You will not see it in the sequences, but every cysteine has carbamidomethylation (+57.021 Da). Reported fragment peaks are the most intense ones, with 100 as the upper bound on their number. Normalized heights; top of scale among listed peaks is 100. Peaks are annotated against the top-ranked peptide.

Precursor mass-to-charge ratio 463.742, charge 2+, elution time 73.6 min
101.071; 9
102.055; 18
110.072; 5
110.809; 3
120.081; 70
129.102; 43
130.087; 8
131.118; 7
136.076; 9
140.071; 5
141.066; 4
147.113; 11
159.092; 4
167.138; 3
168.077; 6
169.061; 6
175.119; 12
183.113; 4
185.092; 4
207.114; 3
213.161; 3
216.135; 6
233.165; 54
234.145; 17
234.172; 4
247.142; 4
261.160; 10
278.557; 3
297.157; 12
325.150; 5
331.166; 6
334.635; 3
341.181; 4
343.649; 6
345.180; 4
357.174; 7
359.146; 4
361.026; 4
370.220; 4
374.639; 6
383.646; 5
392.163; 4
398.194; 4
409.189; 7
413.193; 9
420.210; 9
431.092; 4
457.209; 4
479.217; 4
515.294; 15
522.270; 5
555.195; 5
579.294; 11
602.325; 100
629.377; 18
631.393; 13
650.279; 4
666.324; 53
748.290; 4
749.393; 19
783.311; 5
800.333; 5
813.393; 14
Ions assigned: y1 175.119 | y3 409.189 | y4 522.270 | y5 579.294 | y6 666.324 | y7 813.393 | b2 261.160 | y3-17 392.163 | y5-64 515.294 | y6-64 602.325 | y6-17^2 325.150 | y7-64 749.393 | y7-18^2 398.194 | a2 233.165 | int SGLS 345.180 | F immonium 120.081
Peptide call: LFSGLSM[Oxidation]R
Reliability: firm, 99%
PTMs: oxidation on M7
Monoisotopic mass: 925.4691 Da
Share of listed intensity explained: 54%
Backbone bonds with an ion: 6 of 7
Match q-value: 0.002
From protein: Mitochondrial glycine transporter (HEM25, Q07534)
Protein positions: 277-284
Precursor neutral mass: 925.469 Da
Order not fixed by the main ion series: S6-M7

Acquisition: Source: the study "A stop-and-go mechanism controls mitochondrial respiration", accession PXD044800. Material from Saccharomyces cerevisiae was analysed. Recorded for this sample: material: mitochondria. The protease used was trypsin. Instrument of acquisition: Orbitrap Exploris 480.